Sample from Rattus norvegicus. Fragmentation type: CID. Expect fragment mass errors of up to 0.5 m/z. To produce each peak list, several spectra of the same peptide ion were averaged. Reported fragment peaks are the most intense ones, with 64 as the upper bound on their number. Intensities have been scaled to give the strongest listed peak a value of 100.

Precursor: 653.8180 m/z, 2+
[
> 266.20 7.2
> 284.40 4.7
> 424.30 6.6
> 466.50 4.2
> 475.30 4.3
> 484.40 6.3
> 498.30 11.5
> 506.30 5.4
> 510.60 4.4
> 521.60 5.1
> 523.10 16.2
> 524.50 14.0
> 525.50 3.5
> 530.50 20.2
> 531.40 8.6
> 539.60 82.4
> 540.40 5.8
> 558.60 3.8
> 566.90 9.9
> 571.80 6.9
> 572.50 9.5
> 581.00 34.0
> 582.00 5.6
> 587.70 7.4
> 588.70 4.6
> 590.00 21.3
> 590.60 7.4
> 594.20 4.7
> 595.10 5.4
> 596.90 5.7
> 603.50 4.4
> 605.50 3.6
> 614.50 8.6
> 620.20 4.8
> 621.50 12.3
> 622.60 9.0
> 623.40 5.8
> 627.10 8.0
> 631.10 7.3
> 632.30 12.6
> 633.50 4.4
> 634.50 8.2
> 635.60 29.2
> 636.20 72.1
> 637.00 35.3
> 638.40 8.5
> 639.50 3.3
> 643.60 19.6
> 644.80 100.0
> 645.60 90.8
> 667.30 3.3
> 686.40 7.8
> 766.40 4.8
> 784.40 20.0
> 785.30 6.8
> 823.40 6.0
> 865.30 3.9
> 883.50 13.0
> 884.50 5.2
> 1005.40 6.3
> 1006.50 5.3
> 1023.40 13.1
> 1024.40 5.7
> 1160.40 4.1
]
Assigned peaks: y2-H2O 266.20, b4 424.30, y4 484.40, b5-NH3 506.30, b5 523.10, y9-H2O^2 530.50, y9^2 539.60, b10^2 581.00, y10^2 596.90, y5 621.50, p-H2O^2 644.80, b6 686.40, y6-H2O 766.40, y6 784.40, y6 13C 785.30, b7 823.40, y7 883.50, y7 13C 884.50, b9-H2O 1005.40, b9 1023.40, b9 13C 1024.40, b10 1160.40
Candidate: NDGHVYHTVHK [0.99]
PTMs: none
Chemical formula: C57H83N19O17
Theoretical neutral mass: 1305.6214 Da
Explained intensity: 44%
Organism: Rattus norvegicus